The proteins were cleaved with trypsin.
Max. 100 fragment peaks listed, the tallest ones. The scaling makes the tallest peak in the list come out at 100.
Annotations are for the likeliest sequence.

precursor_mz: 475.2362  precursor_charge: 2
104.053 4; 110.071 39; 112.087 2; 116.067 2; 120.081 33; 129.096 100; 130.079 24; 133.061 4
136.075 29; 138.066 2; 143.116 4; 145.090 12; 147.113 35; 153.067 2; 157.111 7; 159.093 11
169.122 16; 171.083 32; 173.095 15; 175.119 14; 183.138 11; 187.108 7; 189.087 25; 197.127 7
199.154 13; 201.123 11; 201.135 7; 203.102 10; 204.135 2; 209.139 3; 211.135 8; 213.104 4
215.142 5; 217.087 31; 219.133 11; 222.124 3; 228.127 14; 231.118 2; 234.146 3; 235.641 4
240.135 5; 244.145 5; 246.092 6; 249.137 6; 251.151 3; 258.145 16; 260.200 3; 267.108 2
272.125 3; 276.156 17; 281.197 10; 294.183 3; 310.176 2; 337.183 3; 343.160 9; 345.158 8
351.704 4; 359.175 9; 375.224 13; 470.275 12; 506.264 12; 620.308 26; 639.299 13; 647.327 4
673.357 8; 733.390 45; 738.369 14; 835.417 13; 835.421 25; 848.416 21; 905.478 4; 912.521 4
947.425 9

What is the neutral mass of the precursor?
948.458 Da, found by subtracting 1.00728 from the m/z and multiplying the difference by 2.

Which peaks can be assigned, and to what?
147.113 = y(1), 276.156 = y(2), 375.224 = y(3), 506.264 = y(4), 620.308 = y(5), 733.390 = y(6), 848.416 = y(7), 258.145 = y(2)-H2O, 189.087 = a(2), 343.160 = internal DLN, 345.158 = internal NMV, 359.175 = internal LNM, 104.053 = immonium M

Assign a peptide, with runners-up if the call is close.
TDLNMVEK - 0.99

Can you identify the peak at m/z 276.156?
m/z: 276.156 | Ion: y(2) | Description: the last 2 residues (EK), charge 1+

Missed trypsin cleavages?
No missed sites.

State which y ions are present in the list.
y1, y2, y3, y4, y5, y6 and y7.